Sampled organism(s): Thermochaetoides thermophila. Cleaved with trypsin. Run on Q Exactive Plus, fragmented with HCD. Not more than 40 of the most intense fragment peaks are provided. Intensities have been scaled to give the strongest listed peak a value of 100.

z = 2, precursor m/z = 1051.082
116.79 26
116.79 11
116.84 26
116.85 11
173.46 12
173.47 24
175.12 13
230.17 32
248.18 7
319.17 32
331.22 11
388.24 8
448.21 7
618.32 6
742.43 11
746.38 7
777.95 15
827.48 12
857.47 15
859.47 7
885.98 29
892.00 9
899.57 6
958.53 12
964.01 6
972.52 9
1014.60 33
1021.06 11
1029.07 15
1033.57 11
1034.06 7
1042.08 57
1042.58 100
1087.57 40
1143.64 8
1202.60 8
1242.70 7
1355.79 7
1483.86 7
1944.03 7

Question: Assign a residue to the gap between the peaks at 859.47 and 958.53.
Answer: Between the peaks lies a gap of 99.06, matching valine (V), for which the residue mass is 99.07.

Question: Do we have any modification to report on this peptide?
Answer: Yes, list a TMT 6/10/11-plex tag on the N-terminus and a TMT 6/10/11-plex tag on K5.

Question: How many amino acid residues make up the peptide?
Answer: Length: 16 residues.

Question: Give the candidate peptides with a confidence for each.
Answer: [TMT6plex]-TGPGK[TMT6plex]DEVLQAVEGSR - near certain, 99%

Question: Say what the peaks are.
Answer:
| m/z | ion |
|---|---|
| 175.12 | y1 |
| 230.17 | whole tag |
| 319.17 | y3 |
| 331.22 | b1 |
| 388.24 | b2 |
| 448.21 | y4 |
| 618.32 | y6 |
| 742.43 | b10²⁺ |
| 746.38 | y7 |
| 777.95 | b11²⁺ |
| 827.48 | b12²⁺ |
| 857.47 | y14²⁺ |
| 859.47 | y8 |
| 885.98 | y15²⁺ |
| 892.00 | b13²⁺ |
| 899.57 | b5 |
| 958.53 | y9 |
| 1014.60 | b6 |
| 1042.08 | precursor-H2O²⁺ |
| 1042.58 | precursor-NH3²⁺ |
| 1087.57 | y10 |
| 1143.64 | b7 |
| 1202.60 | y11 |
| 1242.70 | b8 |
| 1355.79 | b9 |
| 1483.86 | b10 |

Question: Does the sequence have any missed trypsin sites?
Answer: 1 missed: after K5.

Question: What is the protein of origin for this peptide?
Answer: G domain-containing protein (CTHT_0071850, G0SFR6, Chaetomium thermophilum), residues 424 to 439.